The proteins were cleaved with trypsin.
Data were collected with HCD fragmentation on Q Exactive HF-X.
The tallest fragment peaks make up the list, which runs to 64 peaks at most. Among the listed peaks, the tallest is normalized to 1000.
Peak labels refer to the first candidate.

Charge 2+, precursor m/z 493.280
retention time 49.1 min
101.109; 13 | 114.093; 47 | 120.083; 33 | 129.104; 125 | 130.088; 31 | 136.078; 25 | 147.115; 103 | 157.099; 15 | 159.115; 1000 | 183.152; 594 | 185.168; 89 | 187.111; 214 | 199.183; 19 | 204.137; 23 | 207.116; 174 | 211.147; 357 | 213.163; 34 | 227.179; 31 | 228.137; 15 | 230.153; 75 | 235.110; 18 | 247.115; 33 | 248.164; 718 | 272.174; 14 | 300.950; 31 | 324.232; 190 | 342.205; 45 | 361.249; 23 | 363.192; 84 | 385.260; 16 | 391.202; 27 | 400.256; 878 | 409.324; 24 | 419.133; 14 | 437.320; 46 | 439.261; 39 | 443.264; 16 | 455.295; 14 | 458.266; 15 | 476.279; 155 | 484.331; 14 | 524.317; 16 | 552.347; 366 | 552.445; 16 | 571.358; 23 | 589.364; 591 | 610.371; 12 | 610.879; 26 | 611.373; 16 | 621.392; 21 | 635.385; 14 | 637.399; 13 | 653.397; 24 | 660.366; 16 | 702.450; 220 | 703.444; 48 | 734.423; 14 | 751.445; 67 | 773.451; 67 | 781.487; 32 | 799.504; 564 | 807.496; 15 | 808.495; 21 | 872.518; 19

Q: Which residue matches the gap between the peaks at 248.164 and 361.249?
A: The observed gap, 113.085, agrees with the residue mass of leucine or isoleucine (L/I), 113.084.

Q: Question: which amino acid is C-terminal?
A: It is lysine (K).

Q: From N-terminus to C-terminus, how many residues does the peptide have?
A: Its length is 8 residues.

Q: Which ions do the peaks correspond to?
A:
147.115 y1 +K
248.164 y2 +T
361.249 y3 +L
524.317 y4 +Y
637.399 y5 +L
751.445 y6 +N
235.110 b2 +SF
129.104 y1-H2O
130.088 y1-NH3
230.153 y2-H2O
734.423 y6-NH3
207.116 a2
101.109 immonium K
120.083 immonium F
136.078 immonium Y

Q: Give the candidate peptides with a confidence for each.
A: SFNLYLTK
Match confidence: firm, 99%
Also possible: n/a
Looks chimeric with: SVPILLDTK, 2+, precursor 493.31. Ions: b2 187.111, y3 363.192, y4 476.279, y5 589.364, y6 702.450, y7 799.504